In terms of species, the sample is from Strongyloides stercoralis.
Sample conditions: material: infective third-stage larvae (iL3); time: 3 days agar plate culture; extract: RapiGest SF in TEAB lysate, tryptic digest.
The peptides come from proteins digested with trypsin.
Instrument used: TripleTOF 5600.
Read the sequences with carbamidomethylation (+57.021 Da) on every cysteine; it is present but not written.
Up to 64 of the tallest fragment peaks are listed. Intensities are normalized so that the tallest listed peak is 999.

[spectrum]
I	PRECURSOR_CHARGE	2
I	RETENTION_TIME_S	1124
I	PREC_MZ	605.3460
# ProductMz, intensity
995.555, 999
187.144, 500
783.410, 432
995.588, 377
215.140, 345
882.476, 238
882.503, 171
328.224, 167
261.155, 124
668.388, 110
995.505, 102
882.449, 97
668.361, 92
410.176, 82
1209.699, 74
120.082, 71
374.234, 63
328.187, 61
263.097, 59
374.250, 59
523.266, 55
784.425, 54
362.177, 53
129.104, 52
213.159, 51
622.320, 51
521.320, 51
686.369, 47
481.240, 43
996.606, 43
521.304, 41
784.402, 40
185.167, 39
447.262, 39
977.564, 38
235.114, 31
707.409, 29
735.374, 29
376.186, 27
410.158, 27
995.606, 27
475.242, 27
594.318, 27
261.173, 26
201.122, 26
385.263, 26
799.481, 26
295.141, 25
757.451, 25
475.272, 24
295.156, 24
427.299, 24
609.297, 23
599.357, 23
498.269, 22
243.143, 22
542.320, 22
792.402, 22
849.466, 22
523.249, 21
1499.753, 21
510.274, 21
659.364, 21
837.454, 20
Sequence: TILVDFFINK - 99%
Mass error: -2.5 ppm; Matched intensity: 60%; Bonds covered: 7 of 9; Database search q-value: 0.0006; Measured neutral mass: 1208.677 Da; Residues whose order the peaks leave open: T1-I2, N9-K10
Peak identities:
- 120.082: imm(F)
- 129.104: y1-H2O
- 185.167: LV-CO internal
- 187.144: a2
- 213.159: LV internal
- 215.140: b2
- 261.155: y2
- 328.187: LVD internal
- 328.224: b3
- 374.234: y3
- 427.299: b4
- 521.304: y4
- 542.320: b5
- 668.388: y5
- 783.410: y6
- 882.476: y7
- 977.564: y8-H2O
- 995.555: y8